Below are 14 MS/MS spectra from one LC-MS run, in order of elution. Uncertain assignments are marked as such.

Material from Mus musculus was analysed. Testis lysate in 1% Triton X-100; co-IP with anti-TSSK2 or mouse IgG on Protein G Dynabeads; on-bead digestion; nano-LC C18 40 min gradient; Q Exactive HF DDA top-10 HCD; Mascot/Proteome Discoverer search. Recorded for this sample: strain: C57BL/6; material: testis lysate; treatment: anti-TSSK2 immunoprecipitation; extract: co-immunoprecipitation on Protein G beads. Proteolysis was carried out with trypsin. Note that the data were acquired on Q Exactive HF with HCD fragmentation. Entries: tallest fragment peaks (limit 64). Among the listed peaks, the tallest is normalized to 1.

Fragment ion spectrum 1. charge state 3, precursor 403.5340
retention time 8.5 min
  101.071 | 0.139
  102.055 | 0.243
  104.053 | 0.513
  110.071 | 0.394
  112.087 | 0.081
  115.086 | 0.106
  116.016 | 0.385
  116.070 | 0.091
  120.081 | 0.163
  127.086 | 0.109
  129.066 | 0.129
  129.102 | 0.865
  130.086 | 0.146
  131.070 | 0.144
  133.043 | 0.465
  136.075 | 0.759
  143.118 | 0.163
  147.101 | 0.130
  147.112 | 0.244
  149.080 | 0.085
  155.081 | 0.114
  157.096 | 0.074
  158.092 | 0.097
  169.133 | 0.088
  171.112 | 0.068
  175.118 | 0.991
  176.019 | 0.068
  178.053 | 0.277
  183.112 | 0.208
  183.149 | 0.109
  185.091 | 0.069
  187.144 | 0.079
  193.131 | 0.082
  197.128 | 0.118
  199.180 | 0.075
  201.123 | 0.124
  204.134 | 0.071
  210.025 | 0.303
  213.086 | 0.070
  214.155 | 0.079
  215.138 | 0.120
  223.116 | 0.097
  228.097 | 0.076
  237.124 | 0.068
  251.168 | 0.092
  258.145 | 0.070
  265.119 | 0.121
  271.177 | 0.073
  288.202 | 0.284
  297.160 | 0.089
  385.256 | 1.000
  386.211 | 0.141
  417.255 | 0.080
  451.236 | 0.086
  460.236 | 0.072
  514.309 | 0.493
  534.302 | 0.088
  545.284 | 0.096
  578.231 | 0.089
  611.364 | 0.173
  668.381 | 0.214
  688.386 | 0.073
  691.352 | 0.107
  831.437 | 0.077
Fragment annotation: y1 at 147.112; y4 at 417.255; y5 at 514.309; y6 at 611.364; y7 at 668.381; y8 at 831.437; y1-H2O at 129.102; y1-NH3 at 130.086; imm. M at 104.053; imm. R-NH3 at 112.087; imm. Y at 136.075
Suggested sequence: MGSTYGPPGGRK via the M+1 peak
How sure: 0.95
Other possibilities: none
Matched intensity: 29%
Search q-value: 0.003
Protein match: Dynein axonemal heavy chain 8 (Dnah8, Q91XQ0)

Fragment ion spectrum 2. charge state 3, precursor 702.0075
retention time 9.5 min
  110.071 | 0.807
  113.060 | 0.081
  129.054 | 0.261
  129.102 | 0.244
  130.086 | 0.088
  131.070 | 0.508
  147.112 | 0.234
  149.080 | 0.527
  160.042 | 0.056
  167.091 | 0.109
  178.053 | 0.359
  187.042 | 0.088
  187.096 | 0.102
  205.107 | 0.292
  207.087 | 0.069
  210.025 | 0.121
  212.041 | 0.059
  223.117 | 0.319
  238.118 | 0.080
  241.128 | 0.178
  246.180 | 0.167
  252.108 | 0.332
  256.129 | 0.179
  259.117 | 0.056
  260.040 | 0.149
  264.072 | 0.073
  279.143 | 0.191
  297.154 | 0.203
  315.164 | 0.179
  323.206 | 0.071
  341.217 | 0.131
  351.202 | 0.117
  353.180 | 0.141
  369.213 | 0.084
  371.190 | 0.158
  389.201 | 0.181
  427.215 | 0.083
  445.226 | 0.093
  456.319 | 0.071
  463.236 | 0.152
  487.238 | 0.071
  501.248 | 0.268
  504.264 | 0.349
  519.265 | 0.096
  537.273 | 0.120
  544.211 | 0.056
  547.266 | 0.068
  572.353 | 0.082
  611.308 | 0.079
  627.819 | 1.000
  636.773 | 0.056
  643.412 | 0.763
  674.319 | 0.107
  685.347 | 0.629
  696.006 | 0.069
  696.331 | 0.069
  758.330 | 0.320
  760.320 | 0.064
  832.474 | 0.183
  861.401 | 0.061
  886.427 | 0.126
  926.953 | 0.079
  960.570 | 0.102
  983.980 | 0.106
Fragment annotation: y1 at 147.112; y2 at 246.180; y4 at 456.319; y8 at 832.474; y9 at 960.570; y17++ at 926.953; y18++ at 983.980; b2 at 252.108; b11++ at 636.773; y1-H2O at 129.102; y1-NH3 at 130.086; parent-H2O+++ at 696.006; parent-NH3+++ at 696.331; imm. H at 110.071
Suggested sequence: HNSYTCEATHKTSTSPIVK
How sure: 0.85
Other possibilities: none
Matched intensity: 21%
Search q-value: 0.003

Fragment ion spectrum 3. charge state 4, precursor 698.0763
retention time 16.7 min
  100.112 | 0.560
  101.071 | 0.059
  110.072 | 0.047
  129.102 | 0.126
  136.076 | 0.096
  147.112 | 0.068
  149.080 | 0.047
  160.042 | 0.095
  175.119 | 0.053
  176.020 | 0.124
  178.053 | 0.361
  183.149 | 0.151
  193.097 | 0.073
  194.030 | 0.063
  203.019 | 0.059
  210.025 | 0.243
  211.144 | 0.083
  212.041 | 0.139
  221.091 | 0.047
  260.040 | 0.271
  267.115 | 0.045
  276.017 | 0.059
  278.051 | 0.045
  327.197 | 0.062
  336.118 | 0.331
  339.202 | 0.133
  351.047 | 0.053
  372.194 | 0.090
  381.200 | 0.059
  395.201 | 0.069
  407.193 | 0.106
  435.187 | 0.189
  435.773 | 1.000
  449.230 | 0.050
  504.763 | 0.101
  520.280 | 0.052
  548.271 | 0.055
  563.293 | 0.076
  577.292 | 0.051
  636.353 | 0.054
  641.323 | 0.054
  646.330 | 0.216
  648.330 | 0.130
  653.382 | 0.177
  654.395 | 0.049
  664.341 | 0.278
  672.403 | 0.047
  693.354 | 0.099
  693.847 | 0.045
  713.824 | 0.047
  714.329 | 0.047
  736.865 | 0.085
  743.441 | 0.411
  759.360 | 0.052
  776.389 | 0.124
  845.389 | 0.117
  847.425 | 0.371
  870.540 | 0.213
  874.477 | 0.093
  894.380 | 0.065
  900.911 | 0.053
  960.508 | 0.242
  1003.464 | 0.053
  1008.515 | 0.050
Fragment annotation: y1 at 175.119; y5 at 653.382; y5++ at 327.197; y8 at 1008.515; y8++ at 504.763; y12++ at 713.824; y16++ at 894.380; b4 at 395.201; b6 at 563.293; b7 at 664.341; b8++ at 381.200; b9 at 874.477; y5-NH3 at 636.353; y13-H3PO4++ at 693.354; y14-H3PO4++ at 736.865; y16-H3PO4++ at 845.389; b7-H2O at 646.330; b8-H2O++ at 372.194; internal PIQ at 339.202; imm. Q at 101.071; imm. H at 110.072; y12++ 13C at 714.329
Suggested sequence: HGLSPATPIQGC[Carbamidomethyl]SGPPGS[Phospho]PEEPPRQR
How sure: 0.70
Other possibilities: none

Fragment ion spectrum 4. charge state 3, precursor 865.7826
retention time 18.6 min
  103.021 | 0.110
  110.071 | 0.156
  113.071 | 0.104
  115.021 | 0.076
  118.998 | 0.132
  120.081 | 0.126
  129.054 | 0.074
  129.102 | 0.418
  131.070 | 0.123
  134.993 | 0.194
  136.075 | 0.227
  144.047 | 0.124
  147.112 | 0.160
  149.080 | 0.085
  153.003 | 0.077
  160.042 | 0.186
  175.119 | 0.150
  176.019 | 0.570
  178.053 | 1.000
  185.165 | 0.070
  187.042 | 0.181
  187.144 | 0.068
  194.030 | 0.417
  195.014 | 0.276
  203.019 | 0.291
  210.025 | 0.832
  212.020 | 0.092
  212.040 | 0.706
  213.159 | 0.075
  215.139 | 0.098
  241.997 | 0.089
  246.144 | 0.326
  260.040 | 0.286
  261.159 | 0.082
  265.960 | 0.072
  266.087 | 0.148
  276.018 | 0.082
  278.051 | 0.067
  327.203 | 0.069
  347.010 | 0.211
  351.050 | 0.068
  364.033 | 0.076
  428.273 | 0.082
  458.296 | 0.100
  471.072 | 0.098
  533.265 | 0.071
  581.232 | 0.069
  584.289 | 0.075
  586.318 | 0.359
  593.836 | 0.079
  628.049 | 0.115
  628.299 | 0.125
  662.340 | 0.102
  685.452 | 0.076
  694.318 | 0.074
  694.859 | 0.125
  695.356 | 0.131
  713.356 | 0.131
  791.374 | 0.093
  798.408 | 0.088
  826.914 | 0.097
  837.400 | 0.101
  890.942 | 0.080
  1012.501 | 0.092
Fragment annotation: y1 at 175.119; y3 at 428.273; y9++ at 586.318; y13++ at 798.408; y14++ at 826.914; y15++ at 890.942; y18++ at 1012.501; b2 at 215.139; a2 at 187.144
Suggested sequence: LTLDQGSVQGPPTETERIEDRPR via the M+1 peak
How sure: 0.80
Other possibilities: none

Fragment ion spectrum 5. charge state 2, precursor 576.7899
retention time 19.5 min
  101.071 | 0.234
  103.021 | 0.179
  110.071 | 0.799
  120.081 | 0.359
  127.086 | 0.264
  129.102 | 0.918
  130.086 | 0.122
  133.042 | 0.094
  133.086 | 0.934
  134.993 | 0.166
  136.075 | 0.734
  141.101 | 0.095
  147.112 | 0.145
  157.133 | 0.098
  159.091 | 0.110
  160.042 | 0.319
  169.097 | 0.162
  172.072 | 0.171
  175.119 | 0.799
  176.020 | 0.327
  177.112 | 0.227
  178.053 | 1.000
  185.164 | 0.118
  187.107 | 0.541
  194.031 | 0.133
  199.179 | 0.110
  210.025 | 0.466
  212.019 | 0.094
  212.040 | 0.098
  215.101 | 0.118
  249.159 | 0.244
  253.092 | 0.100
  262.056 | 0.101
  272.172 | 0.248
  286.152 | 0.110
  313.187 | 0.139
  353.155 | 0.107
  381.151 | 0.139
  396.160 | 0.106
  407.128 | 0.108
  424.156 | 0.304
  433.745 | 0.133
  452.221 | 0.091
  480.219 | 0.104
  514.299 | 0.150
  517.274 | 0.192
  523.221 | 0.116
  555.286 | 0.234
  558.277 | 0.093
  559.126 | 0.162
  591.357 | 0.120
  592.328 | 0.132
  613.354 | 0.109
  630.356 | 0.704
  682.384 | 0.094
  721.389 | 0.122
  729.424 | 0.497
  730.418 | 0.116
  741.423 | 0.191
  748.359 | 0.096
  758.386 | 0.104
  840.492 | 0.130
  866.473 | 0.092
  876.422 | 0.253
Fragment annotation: y1 at 175.119; y4 at 517.274; y5 at 630.356; y6 at 729.424; y7++ at 433.745; b2 at 172.072; b4 at 424.156; b5 at 523.221; a4 at 396.160; imm. H at 110.071
Suggested sequence: [Carbamyl]-GADHVLNLDR
How sure: 0.80
Other possibilities: none

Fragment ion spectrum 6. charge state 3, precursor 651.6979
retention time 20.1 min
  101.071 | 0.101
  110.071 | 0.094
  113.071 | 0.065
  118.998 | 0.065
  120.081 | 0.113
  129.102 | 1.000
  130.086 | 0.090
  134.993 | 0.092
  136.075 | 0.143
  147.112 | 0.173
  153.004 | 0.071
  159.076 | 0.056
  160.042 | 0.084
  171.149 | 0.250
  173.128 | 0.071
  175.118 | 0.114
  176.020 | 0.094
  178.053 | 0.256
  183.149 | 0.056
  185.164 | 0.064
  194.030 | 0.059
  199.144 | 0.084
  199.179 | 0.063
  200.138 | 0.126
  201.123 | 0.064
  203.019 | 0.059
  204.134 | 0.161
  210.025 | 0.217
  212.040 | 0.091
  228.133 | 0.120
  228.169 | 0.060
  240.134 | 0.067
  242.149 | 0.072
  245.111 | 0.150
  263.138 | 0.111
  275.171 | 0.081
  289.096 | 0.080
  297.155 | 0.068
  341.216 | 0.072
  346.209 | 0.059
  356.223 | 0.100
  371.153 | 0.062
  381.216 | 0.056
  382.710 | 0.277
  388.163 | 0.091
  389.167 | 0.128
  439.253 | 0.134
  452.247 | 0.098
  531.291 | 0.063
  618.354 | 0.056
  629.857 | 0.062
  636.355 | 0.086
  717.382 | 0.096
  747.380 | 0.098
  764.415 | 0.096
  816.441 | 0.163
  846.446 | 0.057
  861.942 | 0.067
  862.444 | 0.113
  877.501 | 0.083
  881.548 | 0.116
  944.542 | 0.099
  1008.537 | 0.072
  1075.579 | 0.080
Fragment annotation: y1 at 147.112; y2 at 204.134; y3 at 275.171; y4 at 346.209; y7 at 717.382; y8 at 816.441; y9 at 944.542; y10 at 1075.579; b6 at 636.355; b7 at 764.415; b7++ at 382.710; b8 at 877.501; b8++ at 439.253; b9 at 1008.537; b11++ at 618.354; y1-H2O at 129.102; y1-NH3 at 130.086; imm. Q at 101.071; imm. H at 110.071
Suggested sequence: ARAHSIQIMKVEEIAAGK via the M+1 peak
How sure: 0.99
Other possibilities: none
Matched intensity: 41%
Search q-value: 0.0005
Protein match: Large ribosomal subunit protein eL20 (Rpl18a, P62717)

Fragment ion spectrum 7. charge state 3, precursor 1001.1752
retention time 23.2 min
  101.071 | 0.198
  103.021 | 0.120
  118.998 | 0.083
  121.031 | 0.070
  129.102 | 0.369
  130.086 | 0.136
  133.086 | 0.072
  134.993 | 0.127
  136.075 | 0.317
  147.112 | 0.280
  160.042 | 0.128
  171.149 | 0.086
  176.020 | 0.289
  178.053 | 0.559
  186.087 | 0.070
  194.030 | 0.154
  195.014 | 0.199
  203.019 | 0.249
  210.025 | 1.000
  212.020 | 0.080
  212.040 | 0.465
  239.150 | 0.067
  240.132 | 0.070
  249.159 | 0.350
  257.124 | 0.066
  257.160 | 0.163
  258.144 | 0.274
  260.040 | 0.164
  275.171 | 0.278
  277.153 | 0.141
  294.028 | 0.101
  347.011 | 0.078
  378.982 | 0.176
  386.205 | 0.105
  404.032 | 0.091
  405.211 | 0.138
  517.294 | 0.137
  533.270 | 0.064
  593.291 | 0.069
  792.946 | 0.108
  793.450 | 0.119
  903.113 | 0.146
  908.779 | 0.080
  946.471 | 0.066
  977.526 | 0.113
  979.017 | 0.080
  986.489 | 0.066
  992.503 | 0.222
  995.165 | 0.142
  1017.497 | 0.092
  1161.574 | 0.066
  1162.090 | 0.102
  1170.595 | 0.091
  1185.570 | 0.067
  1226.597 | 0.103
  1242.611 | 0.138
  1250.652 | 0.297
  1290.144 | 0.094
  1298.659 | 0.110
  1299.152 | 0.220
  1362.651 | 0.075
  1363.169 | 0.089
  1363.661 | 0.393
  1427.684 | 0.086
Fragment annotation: y1 at 147.112; y2 at 275.171; y4 at 517.294; y16++ at 992.503; y19++ at 1170.595; y21++ at 1298.659; b2 at 277.153; b3 at 405.211; b4 at 533.270; b8 at 1017.497; b20++ at 1242.611; b21++ at 1299.152; b22++ at 1363.661; b23++ at 1427.684; y1-H2O at 129.102; y1-NH3 at 130.086; y2-H2O at 257.160; y2-NH3 at 258.144; y3-H2O at 386.205; y19-H2O++ at 1161.574; y19-NH3++ at 1162.090; b21-H2O++ at 1290.144; a2 at 249.159; parent-NH3+++ at 995.165; imm. Q at 101.071; imm. Y at 136.075
Suggested sequence: YLQQQLQDETPRRQEAELQELEQK via the M+1 peak
How sure: 0.90
Other possibilities: none
Matched intensity: 44%
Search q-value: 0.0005
Protein match: Testis-specific serine kinase substrate (Tsks, O54887)

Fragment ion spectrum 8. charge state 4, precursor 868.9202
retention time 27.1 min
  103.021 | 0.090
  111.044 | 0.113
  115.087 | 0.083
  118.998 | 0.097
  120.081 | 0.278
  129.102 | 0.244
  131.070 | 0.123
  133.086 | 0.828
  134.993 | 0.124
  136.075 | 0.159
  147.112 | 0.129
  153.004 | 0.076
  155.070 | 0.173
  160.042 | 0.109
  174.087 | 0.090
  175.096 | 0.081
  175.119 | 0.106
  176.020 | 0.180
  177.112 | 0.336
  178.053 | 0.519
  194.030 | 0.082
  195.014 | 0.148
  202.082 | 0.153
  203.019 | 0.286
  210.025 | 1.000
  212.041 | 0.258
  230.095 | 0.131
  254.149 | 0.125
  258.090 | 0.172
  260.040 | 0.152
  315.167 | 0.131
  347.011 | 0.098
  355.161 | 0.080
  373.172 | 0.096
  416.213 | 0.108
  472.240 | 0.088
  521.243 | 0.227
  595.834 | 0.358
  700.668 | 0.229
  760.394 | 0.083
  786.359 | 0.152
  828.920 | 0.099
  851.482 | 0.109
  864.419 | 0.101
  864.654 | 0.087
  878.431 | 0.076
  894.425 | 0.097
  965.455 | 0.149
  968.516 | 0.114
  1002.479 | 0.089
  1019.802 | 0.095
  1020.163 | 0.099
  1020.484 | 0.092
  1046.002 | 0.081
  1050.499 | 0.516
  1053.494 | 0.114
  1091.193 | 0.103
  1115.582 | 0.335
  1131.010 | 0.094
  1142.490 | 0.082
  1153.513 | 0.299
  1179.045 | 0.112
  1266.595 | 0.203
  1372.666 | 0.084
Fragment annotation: y1 at 175.119; y11++ at 595.834; y14++ at 760.394; y15++ at 828.920; y19++ at 1050.499; y19+++ at 700.668; y21++ at 1179.045; y21+++ at 786.359; b2 at 202.082; b3 at 315.167; b4 at 416.213; b9 at 968.516; b10 at 1115.582; b12 at 1372.666; a2 at 174.087; imm. F at 120.081
Suggested sequence: NSLTPRPTTFPC[Carbamidomethyl]PGC[Carbamidomethyl]EHDVDLGERGVSGLFR via the M+1 peak
How sure: 0.90
Other possibilities: none
Matched intensity: 26%
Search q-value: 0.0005
Protein match: E3 ubiquitin-protein ligase Trim36 (Trim36, Q80WG7)

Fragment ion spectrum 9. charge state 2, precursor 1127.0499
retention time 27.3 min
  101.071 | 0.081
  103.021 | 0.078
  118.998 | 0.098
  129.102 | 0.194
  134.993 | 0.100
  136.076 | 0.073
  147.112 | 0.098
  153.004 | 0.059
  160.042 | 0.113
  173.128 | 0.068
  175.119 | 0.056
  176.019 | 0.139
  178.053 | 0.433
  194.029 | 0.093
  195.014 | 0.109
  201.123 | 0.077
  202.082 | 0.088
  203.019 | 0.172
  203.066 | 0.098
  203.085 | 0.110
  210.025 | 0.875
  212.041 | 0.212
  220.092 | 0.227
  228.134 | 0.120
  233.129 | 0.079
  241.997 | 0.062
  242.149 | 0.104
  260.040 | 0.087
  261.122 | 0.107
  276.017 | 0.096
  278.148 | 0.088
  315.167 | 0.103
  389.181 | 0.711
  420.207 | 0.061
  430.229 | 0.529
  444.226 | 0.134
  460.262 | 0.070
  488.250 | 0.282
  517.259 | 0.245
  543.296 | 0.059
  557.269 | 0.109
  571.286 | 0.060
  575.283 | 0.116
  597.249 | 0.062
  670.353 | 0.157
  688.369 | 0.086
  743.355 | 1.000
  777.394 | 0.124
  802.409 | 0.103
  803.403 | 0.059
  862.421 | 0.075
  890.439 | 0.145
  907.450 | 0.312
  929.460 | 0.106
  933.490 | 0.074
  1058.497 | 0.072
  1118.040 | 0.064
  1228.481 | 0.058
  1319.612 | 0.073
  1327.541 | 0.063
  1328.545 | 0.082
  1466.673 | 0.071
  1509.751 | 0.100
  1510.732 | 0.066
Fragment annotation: y1 at 147.112; y4 at 430.229; y5 at 517.259; y7 at 743.355; y9 at 929.460; y10 at 1058.497; y12 at 1319.612; y13 at 1466.673; b2 at 203.085; b4 at 444.226; b5 at 543.296; b8 at 933.490; b13 at 1509.751; y1-H2O at 129.102; y3-H2O at 315.167; parent-NH3++ at 1118.040; internal PESPGE at 597.249; imm. Q at 101.071
Suggested sequence: MAIQVDKFNFESVPESPGEK via the M+1 peak
How sure: 0.99
Other possibilities: none
Matched intensity: 32%
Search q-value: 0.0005
Protein match: Trafficking protein particle complex subunit 9 (Trappc9, Q3U0M1)

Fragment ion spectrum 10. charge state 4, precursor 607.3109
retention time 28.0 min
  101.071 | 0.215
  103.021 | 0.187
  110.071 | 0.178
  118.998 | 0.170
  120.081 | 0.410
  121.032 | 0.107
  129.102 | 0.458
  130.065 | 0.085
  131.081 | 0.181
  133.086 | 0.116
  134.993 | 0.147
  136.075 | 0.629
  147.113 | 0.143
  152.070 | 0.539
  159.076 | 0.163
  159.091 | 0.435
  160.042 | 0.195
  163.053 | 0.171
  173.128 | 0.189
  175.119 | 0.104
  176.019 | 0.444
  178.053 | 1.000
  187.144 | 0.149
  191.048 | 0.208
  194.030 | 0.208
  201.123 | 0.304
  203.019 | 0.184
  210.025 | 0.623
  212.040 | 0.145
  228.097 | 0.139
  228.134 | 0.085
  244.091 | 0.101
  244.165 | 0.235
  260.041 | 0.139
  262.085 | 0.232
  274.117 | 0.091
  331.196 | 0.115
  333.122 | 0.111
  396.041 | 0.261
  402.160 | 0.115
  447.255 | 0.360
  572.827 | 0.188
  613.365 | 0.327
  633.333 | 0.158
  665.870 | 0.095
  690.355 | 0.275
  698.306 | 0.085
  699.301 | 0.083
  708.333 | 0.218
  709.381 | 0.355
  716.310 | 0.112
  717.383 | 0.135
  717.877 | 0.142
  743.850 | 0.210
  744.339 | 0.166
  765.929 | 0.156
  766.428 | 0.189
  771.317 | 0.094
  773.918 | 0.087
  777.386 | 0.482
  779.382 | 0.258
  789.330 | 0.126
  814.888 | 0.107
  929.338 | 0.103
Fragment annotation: y1 at 147.113; y2 at 244.165; y3 at 331.196; y6 at 613.365; y10++ at 572.827; y11++ at 665.870; b2 at 159.076; b4 at 402.160; y1-H2O at 129.102; b7-H2O at 699.301; a2 at 131.081; imm. Q at 101.071; imm. F at 120.081; imm. Y at 136.075; imm. W at 159.091
Suggested sequence: ASQDIN[Deamidated]SYLTWFQQKPGKSPK via the M+2 peak
How sure: 0.65
Other possibilities: ASQDINSYLTWFQQKPGKSPK via the M+3 peak, probability 0.15
Protein match: Ig kappa chain V-V region T1 (P01637)

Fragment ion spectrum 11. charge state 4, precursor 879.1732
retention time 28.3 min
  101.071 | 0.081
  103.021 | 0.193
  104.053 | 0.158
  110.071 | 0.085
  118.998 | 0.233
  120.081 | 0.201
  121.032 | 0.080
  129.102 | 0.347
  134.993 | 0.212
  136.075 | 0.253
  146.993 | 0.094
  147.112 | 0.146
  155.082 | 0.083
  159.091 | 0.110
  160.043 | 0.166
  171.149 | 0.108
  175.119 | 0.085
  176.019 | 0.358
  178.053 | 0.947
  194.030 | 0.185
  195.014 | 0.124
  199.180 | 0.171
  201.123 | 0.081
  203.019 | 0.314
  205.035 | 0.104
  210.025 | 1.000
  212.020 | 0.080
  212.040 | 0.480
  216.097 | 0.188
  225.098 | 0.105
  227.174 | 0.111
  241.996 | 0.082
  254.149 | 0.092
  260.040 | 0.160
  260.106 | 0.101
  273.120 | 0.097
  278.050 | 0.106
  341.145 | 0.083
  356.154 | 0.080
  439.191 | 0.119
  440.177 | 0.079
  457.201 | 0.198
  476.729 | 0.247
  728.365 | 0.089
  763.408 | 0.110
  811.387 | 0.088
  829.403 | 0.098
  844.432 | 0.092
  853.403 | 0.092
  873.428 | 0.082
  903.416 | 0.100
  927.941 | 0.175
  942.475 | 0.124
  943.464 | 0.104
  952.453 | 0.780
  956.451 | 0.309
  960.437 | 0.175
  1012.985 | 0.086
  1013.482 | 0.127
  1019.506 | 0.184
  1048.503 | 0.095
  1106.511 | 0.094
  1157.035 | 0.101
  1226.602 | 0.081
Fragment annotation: y1 at 147.112; y7 at 952.453; y7++ at 476.729; y15++ at 927.941; y16++ at 956.451; y17++ at 1012.985; y18++ at 1048.503; y27+++ at 1013.482; b2 at 216.097; b3 at 273.120; b8 at 728.365; b9 at 829.403; b10 at 942.475; y1-H2O at 129.102; y5-H2O++ at 341.145; b4-H2O at 356.154; b5-H2O at 457.201; b9-H2O at 811.387; internal PGV at 254.149; imm. Q at 101.071; imm. M at 104.053; imm. F at 120.081; imm. Y at 136.075
Suggested sequence: TNGTTPGVTIMQTDALGPAFENTKDPREYMEK via the M+1 peak
How sure: 0.90
Other possibilities: none
Matched intensity: 36%
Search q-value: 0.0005

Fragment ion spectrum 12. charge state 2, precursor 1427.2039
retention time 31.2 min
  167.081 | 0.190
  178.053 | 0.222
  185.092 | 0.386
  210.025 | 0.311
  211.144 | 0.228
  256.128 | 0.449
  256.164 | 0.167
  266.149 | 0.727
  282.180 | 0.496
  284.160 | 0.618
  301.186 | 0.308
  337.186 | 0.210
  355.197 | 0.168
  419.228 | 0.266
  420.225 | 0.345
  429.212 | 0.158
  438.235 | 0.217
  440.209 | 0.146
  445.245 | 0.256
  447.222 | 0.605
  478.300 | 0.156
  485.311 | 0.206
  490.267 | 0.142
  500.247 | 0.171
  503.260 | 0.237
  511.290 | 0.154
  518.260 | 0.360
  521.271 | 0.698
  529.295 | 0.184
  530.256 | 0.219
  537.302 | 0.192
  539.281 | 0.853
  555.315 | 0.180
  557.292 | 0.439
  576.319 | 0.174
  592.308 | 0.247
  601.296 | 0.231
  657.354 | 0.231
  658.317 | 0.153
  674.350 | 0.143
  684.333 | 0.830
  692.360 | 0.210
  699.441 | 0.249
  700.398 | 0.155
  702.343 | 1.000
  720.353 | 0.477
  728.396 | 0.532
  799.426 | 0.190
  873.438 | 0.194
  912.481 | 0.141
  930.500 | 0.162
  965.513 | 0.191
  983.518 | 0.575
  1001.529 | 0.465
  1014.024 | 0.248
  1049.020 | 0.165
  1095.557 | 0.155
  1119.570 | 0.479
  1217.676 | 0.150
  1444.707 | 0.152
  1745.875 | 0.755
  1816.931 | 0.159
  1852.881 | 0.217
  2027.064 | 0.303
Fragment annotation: y5 at 576.319; b6 at 557.292; b7 at 720.353; b9 at 930.500; b2-H2O at 185.092; b3-H2O at 256.128; b5-H2O at 440.209; b6-H2O at 539.281; b7-H2O at 702.343; b9-H2O at 912.481; a6 at 529.295; a7 at 692.360; internal PSV-H2O at 266.149; internal PSV at 284.160; internal APSV at 355.197; internal PSVY at 447.222
Suggested sequence: TTAPSVYPLVPGC[Carbamidomethyl]SDTSGSSVTLGC[Carbamidomethyl]LVK
How sure: 0.60
Other possibilities: none

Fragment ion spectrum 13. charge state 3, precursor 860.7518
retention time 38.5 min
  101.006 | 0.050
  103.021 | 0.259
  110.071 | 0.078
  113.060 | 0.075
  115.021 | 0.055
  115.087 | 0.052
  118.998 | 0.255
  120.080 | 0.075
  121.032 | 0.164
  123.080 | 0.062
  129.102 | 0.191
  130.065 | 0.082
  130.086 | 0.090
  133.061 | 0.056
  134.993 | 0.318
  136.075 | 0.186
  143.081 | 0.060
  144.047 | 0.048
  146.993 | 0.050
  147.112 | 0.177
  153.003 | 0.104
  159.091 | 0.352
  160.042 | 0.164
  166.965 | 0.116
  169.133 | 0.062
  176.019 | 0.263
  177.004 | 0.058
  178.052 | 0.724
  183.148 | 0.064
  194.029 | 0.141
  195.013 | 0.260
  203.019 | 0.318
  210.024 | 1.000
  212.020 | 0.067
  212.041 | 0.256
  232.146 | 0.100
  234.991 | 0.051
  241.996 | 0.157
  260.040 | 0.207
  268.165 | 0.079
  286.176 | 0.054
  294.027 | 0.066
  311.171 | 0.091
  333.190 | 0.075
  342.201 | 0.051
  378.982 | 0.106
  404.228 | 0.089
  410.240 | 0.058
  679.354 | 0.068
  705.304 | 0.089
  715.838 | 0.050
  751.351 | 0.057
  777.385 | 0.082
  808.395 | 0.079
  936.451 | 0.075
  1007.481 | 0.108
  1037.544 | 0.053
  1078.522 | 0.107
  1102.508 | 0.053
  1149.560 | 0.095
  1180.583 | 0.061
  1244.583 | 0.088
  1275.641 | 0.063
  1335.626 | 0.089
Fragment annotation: y1 at 147.112; y2 at 333.190; y3 at 404.228; y5 at 679.354; y6 at 808.395; y7 at 936.451; y8 at 1007.481; y9 at 1078.522; y10 at 1149.560; y11 at 1335.626; b2 at 143.081; b12 at 1244.583; b13++ at 715.838; b14++ at 751.351; y1-H2O at 129.102; y1-NH3 at 130.086; b12-CH4SO at 1180.583; a2 at 115.087; imm. F at 120.080; imm. W at 159.091
Suggested sequence: AAPGDRTM[Oxidation]LDSLWAAAQEFQAWK via the M+1 peak
How sure: 0.75
Other possibilities: AAP[Oxidation]GDRTMLDSLWAAAQEFQAWK via the M+1 peak, probability 0.25
Protein match: Triokinase/FMN cyclase (Tkfc, Q8VC30)

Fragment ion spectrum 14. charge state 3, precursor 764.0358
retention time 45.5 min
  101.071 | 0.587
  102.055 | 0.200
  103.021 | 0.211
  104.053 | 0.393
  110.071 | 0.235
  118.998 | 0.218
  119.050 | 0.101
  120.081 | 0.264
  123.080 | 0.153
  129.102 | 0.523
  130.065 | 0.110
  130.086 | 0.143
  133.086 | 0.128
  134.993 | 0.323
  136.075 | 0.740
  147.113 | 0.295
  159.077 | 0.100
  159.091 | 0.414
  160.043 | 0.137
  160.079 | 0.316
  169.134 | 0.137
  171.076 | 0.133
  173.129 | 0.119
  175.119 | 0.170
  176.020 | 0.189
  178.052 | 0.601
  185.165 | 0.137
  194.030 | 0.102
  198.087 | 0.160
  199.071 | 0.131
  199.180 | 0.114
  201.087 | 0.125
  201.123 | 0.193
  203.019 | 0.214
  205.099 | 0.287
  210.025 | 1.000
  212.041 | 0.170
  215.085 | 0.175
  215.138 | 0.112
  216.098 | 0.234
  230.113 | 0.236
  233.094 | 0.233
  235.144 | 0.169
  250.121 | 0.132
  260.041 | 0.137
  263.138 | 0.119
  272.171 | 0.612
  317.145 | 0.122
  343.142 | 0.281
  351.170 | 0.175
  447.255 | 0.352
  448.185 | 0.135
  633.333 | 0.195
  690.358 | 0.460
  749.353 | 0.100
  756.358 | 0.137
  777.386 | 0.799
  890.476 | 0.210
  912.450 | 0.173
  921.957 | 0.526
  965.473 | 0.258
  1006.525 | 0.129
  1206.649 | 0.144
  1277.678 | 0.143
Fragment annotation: y1 at 147.113; y2 at 250.121; y3 at 351.170; y9 at 1006.525; y11 at 1206.649; y12 at 1277.678; y17++ at 921.957; y18++ at 965.473; b2 at 233.094; b4 at 448.185; y1-H2O at 129.102; y1-NH3 at 130.086; y14-H2O++ at 777.386; b2-H2O at 215.085; b3-H2O at 343.142; a2 at 205.099; internal TQS at 317.145; imm. Q at 101.071; imm. E at 102.055; imm. M at 104.053; imm. Y at 136.075
Suggested sequence: MTQSPSSMYASLGERVTITCK
How sure: 0.90
Other possibilities: none
Matched intensity: 40%
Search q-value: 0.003